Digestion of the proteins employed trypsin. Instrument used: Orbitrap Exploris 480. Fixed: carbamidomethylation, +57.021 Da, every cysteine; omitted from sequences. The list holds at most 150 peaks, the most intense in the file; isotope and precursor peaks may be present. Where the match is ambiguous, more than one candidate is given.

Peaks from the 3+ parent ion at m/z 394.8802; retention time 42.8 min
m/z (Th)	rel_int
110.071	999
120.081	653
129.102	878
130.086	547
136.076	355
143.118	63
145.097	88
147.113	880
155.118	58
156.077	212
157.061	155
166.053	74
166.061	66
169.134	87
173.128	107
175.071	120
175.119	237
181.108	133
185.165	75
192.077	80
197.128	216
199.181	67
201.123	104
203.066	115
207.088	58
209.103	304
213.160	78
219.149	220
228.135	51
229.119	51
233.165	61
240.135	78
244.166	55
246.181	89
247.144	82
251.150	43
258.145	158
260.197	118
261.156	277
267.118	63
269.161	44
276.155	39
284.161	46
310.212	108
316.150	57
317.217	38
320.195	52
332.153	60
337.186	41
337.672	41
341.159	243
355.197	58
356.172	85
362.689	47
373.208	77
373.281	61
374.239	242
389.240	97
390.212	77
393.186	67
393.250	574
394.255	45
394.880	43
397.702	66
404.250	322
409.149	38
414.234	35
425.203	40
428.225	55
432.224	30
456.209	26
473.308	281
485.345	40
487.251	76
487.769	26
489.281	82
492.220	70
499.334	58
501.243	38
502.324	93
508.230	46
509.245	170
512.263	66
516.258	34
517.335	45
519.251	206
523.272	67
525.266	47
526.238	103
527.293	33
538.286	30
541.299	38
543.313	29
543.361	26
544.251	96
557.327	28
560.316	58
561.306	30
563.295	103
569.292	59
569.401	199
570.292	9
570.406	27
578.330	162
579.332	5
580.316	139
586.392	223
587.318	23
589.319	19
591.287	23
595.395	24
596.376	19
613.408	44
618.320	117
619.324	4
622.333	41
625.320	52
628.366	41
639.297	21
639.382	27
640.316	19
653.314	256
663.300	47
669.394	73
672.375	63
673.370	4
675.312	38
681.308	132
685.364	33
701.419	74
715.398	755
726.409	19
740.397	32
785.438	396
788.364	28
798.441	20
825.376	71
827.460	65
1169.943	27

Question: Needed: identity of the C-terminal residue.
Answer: That is lysine (K).

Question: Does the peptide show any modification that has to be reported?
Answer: No reportable modification.

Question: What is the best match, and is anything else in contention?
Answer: HAFTSHILEK - 99%

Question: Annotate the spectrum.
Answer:
imm H	110.071
imm F	120.081
y1-H2O	129.102
y1-NH3	130.086
y1	147.113
a2	181.108
b2	209.103
y2-H2O	258.145
y2	276.155
y5 2+	320.195
b6-H2O 2+	332.153
b6 2+	341.159
y6-NH3 2+	355.197
b3	356.172
y3	389.240
p 3+	394.880
b7 2+	397.702
y7 2+	414.234
y8 2+	487.769
y4	502.324
a5	516.258
b5-H2O	526.238
b5	544.251
y5	639.382
a6	653.314
b6-H2O	663.300
b6	681.308
y6	726.409
y7	827.460

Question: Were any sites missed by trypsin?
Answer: No missed sites.